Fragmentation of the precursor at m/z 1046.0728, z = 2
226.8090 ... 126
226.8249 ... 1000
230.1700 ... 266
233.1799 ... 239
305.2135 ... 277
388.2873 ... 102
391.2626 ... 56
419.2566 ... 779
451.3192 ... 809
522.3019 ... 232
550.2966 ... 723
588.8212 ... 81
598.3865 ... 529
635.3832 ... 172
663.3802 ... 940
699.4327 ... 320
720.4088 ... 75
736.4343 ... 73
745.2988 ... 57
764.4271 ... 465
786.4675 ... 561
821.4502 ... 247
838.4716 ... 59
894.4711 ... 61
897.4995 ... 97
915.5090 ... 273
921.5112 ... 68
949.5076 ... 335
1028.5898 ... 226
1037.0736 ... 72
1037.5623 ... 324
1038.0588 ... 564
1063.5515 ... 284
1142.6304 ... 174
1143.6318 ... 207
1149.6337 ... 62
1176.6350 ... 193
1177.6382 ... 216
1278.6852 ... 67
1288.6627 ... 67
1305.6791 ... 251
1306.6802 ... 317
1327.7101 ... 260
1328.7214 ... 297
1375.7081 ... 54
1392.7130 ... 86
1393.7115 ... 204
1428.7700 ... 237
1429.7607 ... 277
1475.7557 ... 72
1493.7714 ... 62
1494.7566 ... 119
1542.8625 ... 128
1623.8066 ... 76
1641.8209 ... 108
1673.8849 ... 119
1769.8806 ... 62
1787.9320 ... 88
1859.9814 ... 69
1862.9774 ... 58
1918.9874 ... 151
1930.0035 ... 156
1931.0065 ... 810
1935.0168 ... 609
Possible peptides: {"(tmtpro)-NMLTGQNLESTFK(tmtpro)": "high"}
Formula: C79[13C]14H153N19[15N]4O28S
Monoisotopic mass: 2090.1327 Da
Bonds covered: 12 of 12
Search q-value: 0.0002
Protein: Elongation factor P (efp, Q6MKB4)
Species: Bdellovibrio bacteriovorus
Observed mass: 2090.131 Da
Stretches of unproven order: none
Annotated peaks: {"663.38": "b3", "451.32": "y1", "419.26": "b1", "550.30": "b2", "1038.06": "p-NH3(2+) iso1", "786.47": "y4", "598.39": "y2", "764.43": "b4", "949.51": "b6", "1037.56": "p-NH3(2+)", "699.43": "y3", "1306.68": "b9 iso1", "1328.72": "y9 iso1", "1063.55": "b7", "305.21": "whole tag", "915.51": "y5", "1327.71": "y9", "1305.68": "b9", "821.45": "b5", "1428.77": "y10", "522.30": "a2", "1028.59": "y6", "1177.64": "b8 iso1", "1143.63": "y7 iso1", "1176.64": "b8", "1142.63": "y7", "635.38": "a3", "897.50": "y5-H2O", "1392.71": "b10", "1623.81": "b12-NH3", "736.43": "a4", "1475.76": "b11-H2O", "1037.07": "p-H2O(2+)", "921.51": "a6", "391.26": "a1"}

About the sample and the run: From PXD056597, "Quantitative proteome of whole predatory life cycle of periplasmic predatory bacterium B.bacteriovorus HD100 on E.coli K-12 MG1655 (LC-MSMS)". The sample derives from Bdellovibrio bacteriovorus HD100. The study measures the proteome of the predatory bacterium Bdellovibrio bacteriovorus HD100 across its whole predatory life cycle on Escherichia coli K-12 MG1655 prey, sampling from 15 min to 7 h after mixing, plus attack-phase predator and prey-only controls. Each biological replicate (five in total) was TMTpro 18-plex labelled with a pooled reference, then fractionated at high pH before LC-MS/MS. Experimental condition: strain: HD100 and K-12 MG1655; material: cell pellet; genotype: wild type; medium: Ca/HEPES buffer. Enzyme: trypsin. The instrument was Orbitrap Fusion Lumos.